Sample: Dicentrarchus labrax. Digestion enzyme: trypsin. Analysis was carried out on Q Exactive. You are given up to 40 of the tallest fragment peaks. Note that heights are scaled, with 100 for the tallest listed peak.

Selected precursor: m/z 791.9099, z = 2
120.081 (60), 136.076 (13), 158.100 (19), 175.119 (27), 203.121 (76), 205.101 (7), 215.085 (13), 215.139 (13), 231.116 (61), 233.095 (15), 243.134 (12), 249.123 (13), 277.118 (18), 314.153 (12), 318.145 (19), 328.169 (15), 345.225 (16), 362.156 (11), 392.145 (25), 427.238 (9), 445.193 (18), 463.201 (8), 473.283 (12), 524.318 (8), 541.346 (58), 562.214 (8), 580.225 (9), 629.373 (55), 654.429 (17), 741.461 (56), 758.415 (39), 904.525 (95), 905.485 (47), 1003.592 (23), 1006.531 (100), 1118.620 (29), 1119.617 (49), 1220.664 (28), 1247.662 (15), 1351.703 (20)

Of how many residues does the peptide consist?
14 residues.

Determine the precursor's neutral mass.
1581.805 Da, from (m/z − 1.00728) × 2.

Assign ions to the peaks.
175.12 = y1 +R | 345.23 = y3 +GI | 541.35 = y5 +PV | 654.43 = y6 +L | 741.46 = y7 +S | 904.53 = y8 +Y | 1003.59 = y9 +V | 1118.62 = y10 +D | 1247.66 = y11 +E | 580.23 = b5 | 524.32 = y5-NH3 | 318.15 = b3-H2O | 562.21 = b5-H2O | 392.15 = int(FED) | 120.08 = imm. F | 136.08 = imm. Y

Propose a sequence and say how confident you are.
STFEDVYSLPVGIR (0.99)

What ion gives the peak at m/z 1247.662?
At m/z 1247.662 the ion is y11, which denotes the last 11 residues (EDVYSLPVGIR), charge 1+.

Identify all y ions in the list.
y1, y3, y5, y6, y7, y8, y9, y10 and y11.

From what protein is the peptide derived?
Beta-glucuronidase (LOC127364020, A0A8C4ESW4), residues 324 to 337.